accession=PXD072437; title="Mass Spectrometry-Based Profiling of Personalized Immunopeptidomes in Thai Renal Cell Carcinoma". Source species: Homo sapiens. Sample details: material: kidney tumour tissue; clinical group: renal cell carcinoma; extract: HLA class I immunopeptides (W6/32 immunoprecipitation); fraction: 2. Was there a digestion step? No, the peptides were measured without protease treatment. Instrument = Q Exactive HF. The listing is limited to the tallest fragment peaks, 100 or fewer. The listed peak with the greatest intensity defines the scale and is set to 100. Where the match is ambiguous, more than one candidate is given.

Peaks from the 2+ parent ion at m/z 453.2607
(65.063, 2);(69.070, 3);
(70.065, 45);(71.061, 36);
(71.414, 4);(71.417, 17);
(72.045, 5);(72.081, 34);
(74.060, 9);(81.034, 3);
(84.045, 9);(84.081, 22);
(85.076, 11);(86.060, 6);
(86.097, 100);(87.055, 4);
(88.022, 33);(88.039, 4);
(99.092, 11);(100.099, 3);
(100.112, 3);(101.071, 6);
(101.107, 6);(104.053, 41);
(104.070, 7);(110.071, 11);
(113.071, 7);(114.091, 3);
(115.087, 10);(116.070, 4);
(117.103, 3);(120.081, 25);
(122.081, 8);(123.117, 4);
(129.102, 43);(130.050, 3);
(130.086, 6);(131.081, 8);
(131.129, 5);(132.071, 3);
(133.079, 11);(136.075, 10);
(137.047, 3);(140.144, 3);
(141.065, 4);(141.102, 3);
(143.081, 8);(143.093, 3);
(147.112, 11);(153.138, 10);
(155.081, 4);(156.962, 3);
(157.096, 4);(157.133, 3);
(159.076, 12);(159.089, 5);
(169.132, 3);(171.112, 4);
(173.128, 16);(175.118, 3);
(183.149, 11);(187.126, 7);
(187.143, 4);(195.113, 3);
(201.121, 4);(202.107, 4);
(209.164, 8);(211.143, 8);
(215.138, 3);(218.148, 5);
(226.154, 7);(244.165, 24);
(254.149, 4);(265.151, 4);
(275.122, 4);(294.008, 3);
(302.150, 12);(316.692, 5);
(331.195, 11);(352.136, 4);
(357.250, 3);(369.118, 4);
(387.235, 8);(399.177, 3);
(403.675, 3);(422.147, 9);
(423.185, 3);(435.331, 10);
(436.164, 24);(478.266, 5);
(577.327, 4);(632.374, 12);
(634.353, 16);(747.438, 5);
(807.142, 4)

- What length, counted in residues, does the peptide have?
  9 residues in total.

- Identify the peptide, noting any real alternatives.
  1. GTLGVFSPK, 90%

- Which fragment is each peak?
  86.097: imm L/I; 70.065: imm P; 129.102: y1-H2O; 72.081: imm V; 120.081: imm F; 244.165: y2; 84.081: imm K-NH3; 634.353: y6; 159.076: b2; 147.112: y1; 331.195: y3; 74.060: imm T; 131.081: a2; 226.154: y2-H2O; 130.086: y1-NH3; 101.107: imm K; 478.266: y4; 747.438: y7; 141.065: b2-H2O; 577.327: y5; 254.149: b3-H2O

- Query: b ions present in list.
  b2.

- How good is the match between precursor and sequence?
  By calculation the m/z is 453.2582, which means an error of +5.5 ppm.